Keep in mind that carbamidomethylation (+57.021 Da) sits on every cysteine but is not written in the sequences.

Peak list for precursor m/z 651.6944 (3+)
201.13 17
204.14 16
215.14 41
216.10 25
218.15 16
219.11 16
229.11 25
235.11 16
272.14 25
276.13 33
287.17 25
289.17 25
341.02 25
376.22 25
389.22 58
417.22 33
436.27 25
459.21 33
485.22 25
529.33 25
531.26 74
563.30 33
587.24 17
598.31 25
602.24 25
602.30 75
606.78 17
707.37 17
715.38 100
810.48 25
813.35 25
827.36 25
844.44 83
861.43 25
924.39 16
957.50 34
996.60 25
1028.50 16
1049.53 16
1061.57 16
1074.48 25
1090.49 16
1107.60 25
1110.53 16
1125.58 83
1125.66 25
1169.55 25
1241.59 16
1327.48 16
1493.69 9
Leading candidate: ISTVQSIVPALELANQNR
Estimated confidence: very likely, 90%
Precursor error: -3.9 ppm | Measured neutral mass: 1952.061 Da | Stretches of unproven order: I1-V8, P9-A10, Q16-R18
Peak identities: 216.10 = QS internal, 417.22 = y3, 531.26 = y4, 563.30 = y10^2, 598.31 = b6-H2O, 602.30 = y5, 715.38 = y6, 810.48 = b8-H2O, 844.44 = y7, 957.50 = y8, 1107.60 = y10-H2O, 1125.58 = y10

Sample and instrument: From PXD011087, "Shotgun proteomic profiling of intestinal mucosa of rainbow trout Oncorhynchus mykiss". Sample: Oncorhynchus mykiss. Experimental condition: material: posterior intestinal mucosa; treatment: Yersinia ruckeri biotype 2 (A7959-11) bath exposure; time: 3 days post exposure; extract: FASP tryptic digest. Peptides were generated by digestion with trypsin. These spectra were measured on TripleTOF 5600.